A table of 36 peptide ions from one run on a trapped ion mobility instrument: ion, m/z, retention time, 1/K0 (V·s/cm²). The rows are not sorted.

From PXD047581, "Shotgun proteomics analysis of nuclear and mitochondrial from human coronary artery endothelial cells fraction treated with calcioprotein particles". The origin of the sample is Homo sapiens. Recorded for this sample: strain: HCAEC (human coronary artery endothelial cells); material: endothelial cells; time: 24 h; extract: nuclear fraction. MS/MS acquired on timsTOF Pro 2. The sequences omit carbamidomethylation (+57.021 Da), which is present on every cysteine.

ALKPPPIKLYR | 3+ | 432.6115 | 20.5 min | 0.823
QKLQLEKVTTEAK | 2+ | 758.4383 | 11.5 min | 1.079
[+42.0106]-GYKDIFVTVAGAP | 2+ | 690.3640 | 34.8 min | 0.979
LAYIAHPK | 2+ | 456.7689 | 9.7 min | 0.835
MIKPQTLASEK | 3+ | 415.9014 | 12.8 min | 0.792
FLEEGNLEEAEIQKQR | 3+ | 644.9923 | 23.9 min | 0.905
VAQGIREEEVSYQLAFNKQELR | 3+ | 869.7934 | 28.9 min | 1.095
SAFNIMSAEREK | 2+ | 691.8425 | 18.3 min | 1.010
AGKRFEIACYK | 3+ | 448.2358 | 11.0 min | 0.768
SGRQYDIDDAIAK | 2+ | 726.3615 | 16.3 min | 0.992
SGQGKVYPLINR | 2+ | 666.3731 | 14.6 min | 0.968
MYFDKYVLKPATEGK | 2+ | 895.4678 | 25.7 min | 1.113
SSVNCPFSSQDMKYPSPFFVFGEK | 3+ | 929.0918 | 46.4 min | 0.991
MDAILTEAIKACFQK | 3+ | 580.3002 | 39.2 min | 0.886
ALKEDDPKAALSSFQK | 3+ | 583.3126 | 19.6 min | 0.861
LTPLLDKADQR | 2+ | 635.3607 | 16.4 min | 0.976
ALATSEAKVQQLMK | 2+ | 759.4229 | 20.5 min | 1.091
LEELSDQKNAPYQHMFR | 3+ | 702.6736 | 22.7 min | 0.932
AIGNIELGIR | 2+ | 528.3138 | 30.1 min | 0.848
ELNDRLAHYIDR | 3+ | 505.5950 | 19.7 min | 0.812
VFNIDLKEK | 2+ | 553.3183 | 21.0 min | 0.918
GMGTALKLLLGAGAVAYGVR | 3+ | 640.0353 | 48.4 min | 0.820
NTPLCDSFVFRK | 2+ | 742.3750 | 26.5 min | 1.004
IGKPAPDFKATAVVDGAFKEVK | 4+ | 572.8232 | 29.3 min | 0.925
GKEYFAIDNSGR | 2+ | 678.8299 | 15.0 min | 0.951
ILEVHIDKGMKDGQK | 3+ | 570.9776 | 13.6 min | 0.861
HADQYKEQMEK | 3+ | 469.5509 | 7.1 min | 0.782
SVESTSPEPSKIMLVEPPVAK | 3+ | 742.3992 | 32.2 min | 0.975
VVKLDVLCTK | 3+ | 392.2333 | 21.5 min | 0.721
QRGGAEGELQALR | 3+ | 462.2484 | 13.4 min | 0.771
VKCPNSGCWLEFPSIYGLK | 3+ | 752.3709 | 44.7 min | 0.893
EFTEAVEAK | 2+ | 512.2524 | 13.5 min | 0.841
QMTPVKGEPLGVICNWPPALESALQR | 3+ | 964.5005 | 47.6 min | 1.026
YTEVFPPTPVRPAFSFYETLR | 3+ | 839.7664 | 46.9 min | 0.945
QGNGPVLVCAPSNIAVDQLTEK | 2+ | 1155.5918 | 39.4 min | 1.239
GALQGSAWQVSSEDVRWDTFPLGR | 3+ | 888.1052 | 44.9 min | 1.085